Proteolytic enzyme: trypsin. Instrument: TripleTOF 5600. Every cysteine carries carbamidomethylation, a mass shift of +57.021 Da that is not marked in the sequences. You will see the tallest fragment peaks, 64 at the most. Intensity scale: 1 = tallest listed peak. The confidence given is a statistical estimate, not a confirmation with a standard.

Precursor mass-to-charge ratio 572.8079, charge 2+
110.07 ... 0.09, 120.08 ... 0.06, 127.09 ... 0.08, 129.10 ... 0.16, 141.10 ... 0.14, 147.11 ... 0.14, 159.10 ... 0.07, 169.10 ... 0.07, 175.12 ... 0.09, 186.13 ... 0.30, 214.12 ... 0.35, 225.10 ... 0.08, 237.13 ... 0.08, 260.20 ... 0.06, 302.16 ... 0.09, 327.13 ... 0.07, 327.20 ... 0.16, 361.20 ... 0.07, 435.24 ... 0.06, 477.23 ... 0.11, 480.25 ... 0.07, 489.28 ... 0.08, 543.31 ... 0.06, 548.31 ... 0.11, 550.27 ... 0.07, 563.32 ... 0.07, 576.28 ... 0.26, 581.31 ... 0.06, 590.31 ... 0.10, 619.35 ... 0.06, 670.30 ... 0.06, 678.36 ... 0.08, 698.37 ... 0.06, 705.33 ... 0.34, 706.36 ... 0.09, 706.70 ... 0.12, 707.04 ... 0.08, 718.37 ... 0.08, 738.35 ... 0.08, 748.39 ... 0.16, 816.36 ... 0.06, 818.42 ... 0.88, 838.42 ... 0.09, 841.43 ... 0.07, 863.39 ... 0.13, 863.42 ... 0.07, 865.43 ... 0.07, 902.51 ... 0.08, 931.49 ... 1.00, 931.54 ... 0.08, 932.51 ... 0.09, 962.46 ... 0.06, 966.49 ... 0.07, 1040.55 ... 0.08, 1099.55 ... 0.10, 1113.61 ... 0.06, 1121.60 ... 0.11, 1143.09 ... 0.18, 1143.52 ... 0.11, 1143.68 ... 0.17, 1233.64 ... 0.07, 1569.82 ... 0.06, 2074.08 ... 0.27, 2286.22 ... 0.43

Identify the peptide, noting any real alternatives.
NVILESQWR
Confidence: firm, 99%

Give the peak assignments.
ion	m/z
y1	175.12
a2	186.13
b2	214.12
b3	327.20
y2	361.20
y4	576.28
y5	705.33
y6	818.42
y7	931.49

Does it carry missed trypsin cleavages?
No missed sites.

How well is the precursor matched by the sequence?
Theory gives m/z 572.8091; the error is then -2.1 ppm.

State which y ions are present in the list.
y1, y2, y4, y5, y6 and y7.

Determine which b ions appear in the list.
b2 and b3.